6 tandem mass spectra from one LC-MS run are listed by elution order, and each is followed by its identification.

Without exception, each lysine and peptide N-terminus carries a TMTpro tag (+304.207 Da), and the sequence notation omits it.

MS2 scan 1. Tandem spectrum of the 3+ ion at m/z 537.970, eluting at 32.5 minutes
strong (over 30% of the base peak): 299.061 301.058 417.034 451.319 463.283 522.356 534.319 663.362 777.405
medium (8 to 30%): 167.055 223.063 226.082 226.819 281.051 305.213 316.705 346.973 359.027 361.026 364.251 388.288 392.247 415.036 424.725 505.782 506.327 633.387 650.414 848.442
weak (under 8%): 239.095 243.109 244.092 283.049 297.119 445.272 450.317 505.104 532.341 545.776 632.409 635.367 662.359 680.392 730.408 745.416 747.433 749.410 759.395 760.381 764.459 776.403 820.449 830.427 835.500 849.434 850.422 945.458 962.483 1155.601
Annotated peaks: {"451.319": "y(1) +K", "522.356": "y(2) +A", "650.414": "y(3) +Q", "764.459": "y(4) +N", "835.500": "y(5) +A", "392.247": "b(1) +S", "463.283": "b(2) +A", "534.319": "b(3) +A", "663.362": "b(4) +E", "777.405": "b(5) +N", "848.442": "b(6) +A", "962.483": "b(7) +N", "633.387": "y(3)-NH3", "747.433": "y(4)-NH3", "445.272": "b(2)-H2O", "759.395": "b(5)-H2O", "760.381": "b(5)-NH3", "830.427": "b(6)-H2O", "945.458": "b(7)-NH3", "364.251": "a(1)", "506.327": "a(3)", "635.367": "a(4)", "749.410": "a(5)", "820.449": "a(6)", "226.082": "int. EN-H2O", "243.109": "int. NQ", "244.092": "int. EN", "305.213": "intact tag"}
Top hit: SAAENANQAK, 99%
Formula: C55[13C]14H116N16[15N]4O23
Cleavages seen: 9 of 9
Source protein: histidine kinase (Bd1828, Q6MM20)
Precursor neutral mass: 1610.888 Da

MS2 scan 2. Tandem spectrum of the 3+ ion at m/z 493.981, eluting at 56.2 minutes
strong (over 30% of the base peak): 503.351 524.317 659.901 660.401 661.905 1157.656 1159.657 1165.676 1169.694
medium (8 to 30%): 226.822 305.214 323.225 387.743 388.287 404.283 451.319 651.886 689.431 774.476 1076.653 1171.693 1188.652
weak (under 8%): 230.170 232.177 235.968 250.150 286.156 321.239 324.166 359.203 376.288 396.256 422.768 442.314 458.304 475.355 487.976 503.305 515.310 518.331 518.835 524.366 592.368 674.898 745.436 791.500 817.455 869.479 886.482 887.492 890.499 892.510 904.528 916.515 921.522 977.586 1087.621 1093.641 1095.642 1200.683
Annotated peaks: {"451.319": "y(1) +K", "791.500": "y(4) +PSR", "396.256": "y(4)++", "977.586": "y(5) +W", "1076.653": "y(6) +V", "404.283": "b(1) +V", "503.351": "b(2) +V", "689.431": "b(3) +W", "515.310": "b(6)++ +PSR", "774.476": "y(4)-NH3", "387.743": "y(4)-NH3++", "376.288": "a(1)", "475.355": "a(2)", "487.976": "p-H2O+++", "305.214": "intact tag"}
Top hit: VVWPSRK, 85%
Formula: C57[13C]14H116N14[15N]4O15
Cleavages seen: 4 of 6
Source protein: Protein translocase subunit SecE (secE, Q6MJ01)
Precursor neutral mass: 1478.921 Da

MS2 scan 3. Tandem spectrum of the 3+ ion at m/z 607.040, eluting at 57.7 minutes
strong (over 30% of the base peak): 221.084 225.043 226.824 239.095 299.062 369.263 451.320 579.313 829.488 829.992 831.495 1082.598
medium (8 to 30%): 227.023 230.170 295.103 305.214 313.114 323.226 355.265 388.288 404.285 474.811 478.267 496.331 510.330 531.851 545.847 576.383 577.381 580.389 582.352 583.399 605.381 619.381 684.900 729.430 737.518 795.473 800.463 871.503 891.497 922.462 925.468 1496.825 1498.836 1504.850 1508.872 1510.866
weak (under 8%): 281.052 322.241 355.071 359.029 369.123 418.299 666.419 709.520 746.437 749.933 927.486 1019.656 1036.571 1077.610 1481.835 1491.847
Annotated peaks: {"451.320": "y(1) +K", "729.430": "y(3) +FM", "800.463": "y(4) +A", "871.503": "y(5) +A", "1082.598": "y(7) +PN", "737.518": "b(1) +K", "369.263": "b(1)++", "474.811": "b(3)++ +PN", "1019.656": "b(4) +A", "510.330": "b(4)++", "545.847": "b(5)++ +A", "619.381": "b(6)++ +F", "684.900": "b(7)++ +M", "709.520": "a(1)", "305.214": "intact tag"}
Top hit: KPNAAFMK, 99%
Formula: C65[13C]21H142N14[15N]6O19S
Cleavages seen: 6 of 7
Source protein: DM2 domain-containing protein (Bd1337, Q6MNC2)
Precursor neutral mass: 1818.098 Da

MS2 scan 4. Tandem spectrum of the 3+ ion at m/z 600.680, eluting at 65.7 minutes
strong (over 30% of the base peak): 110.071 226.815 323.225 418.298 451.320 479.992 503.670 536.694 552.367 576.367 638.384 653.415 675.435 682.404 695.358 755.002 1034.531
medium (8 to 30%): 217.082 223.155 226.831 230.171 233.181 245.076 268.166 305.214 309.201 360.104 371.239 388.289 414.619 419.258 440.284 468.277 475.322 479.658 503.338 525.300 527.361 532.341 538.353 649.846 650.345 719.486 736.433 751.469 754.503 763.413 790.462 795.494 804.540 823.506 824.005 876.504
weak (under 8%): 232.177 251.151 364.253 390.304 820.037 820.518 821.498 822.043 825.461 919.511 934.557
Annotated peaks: {"451.320": "y(1) +K", "552.367": "y(2) +T", "653.415": "y(3) +T", "418.298": "b(1) +I", "475.322": "b(2) +G", "576.367": "b(3) +T", "675.435": "b(4) +V", "790.462": "b(5) +D", "919.511": "b(6) +E", "1034.531": "b(7) +D", "390.304": "a(1)", "360.104": "int. DED", "305.214": "intact tag"}
Top hit: IGTVDEDLTTK, 99%
Formula: C66[13C]14H136N14[15N]4O27
Cleavages seen: 10 of 10
Source protein: Chromosome partition protein Smc (smc, Q6MNS9)
Precursor neutral mass: 1799.018 Da

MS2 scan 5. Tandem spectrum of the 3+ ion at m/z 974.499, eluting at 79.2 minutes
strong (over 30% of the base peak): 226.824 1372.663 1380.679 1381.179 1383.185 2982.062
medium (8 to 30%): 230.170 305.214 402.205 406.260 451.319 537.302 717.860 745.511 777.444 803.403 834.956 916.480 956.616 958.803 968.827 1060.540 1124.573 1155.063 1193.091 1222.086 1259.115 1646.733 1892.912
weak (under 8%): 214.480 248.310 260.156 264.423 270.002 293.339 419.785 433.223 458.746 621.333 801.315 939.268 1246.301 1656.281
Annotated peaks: {"451.319": "y(1) +K", "777.444": "y(3) +YY", "717.860": "y(8)++", "1892.912": "y(12)", "1124.573": "y(15)++ +EII", "1193.091": "y(16)++ +H", "406.260": "b(1) +T", "537.302": "b(2) +M", "803.403": "b(4) +HE", "402.205": "b(4)++", "916.480": "b(5) +I", "458.746": "b(5)++", "621.333": "b(8)-H2O++", "968.827": "p-NH3+++", "305.214": "intact tag"}
Top hit: TMHEIITEVERNEEEYYK, 99%
Formula: C116[13C]14H203N27[15N]4O42S
Cleavages seen: 9 of 17
Source protein: Pyruvate kinase (pykA, Q6MLB5)
Precursor neutral mass: 2920.475 Da

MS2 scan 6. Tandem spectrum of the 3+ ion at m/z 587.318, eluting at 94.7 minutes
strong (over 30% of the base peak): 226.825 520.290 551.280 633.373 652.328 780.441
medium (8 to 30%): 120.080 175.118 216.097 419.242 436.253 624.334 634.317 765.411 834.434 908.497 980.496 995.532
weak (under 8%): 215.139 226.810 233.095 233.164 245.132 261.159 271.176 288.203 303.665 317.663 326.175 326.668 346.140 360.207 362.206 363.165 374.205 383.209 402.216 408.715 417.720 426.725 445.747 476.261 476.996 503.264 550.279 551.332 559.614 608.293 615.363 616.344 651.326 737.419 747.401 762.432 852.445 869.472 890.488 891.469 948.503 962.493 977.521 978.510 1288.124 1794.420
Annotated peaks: {"175.118": "y(1) +R", "288.203": "y(2) +I", "419.242": "y(3) +M", "520.290": "y(4) +T", "633.373": "y(5) +L", "780.441": "y(6) +F", "908.497": "y(7) +Q", "995.532": "y(8) +S", "436.253": "b(1) +M", "551.280": "b(2) +D", "652.328": "b(3) +T", "765.411": "b(4) +I", "852.445": "b(5) +S", "980.496": "b(6) +Q", "271.176": "y(2)-NH3", "402.216": "y(3)-NH3", "503.264": "y(4)-NH3", "615.363": "y(5)-H2O", "616.344": "y(5)-NH3", "762.432": "y(6)-H2O", "890.488": "y(7)-H2O", "891.469": "y(7)-NH3", "445.747": "y(7)-H2O++", "977.521": "y(8)-H2O", "978.510": "y(8)-NH3", "634.317": "b(3)-H2O", "747.401": "b(4)-H2O", "834.434": "b(5)-H2O", "962.493": "b(6)-H2O", "624.334": "a(3)", "737.419": "a(4)", "215.139": "int. TI", "216.097": "int. SQ", "233.095": "int. TM", "233.164": "int. FL-CO", "245.132": "int. MI", "261.159": "int. FL", "362.206": "int. FLT", "363.165": "int. SQF", "120.080": "imm(F)"}
Top hit: MDTISQFLTMIR, 99%
Formula: C71[13C]7H131N17[15N]2O22S2
Cleavages seen: 11 of 11
Source protein: Small ribosomal subunit protein uS8 (rpsH, Q6MJ26)
Precursor neutral mass: 1758.932 Da

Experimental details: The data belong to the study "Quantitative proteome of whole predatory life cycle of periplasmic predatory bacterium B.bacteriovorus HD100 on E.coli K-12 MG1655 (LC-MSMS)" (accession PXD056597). The sample under study is from Bdellovibrio bacteriovorus HD100. The sample: strain: HD100 and K-12 MG1655; material: cell pellet; genotype: wild type; medium: Ca/HEPES buffer. Protease used: trypsin. The mass spectrometer was Orbitrap Fusion Lumos.